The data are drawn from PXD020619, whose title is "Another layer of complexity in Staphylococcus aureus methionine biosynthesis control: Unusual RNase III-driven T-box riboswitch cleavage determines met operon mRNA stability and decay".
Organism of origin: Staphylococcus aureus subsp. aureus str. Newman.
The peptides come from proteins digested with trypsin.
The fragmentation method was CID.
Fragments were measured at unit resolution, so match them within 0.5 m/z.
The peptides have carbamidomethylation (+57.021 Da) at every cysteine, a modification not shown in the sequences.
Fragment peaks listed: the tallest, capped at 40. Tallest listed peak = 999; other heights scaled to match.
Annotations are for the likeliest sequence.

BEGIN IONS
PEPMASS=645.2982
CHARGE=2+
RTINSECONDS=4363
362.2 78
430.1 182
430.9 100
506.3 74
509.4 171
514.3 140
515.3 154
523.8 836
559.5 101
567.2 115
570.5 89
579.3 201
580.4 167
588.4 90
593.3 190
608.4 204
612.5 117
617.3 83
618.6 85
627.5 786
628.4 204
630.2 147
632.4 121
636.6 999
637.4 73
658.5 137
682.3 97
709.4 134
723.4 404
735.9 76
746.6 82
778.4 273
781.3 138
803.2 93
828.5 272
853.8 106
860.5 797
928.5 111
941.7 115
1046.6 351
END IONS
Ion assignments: y4 362.2, b3 430.1, y8++ 430.9, y5 509.4, y9++ 523.8, b4 567.2, y10++ 588.4, y6 608.4, parent-H2O++ 636.6, b5 682.3, y7 723.4, b6 781.3, y8 860.5, b7 928.5, y9 1046.6
Best hit: NEWHDVFGTGK (confidence 99%)
PTMs: none
Formula: C58H80N16O18
Monoisotopic mass: 1288.5836 Da
Error: -1.4 ppm
Matched intensity: 54%
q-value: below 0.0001
Protein match: S-ribosylhomocysteine lyase (luxS, A6QIX8)
Location: 146-156
Protein's organism: Staphylococcus aureus
Measured neutral mass: 1288.582 Da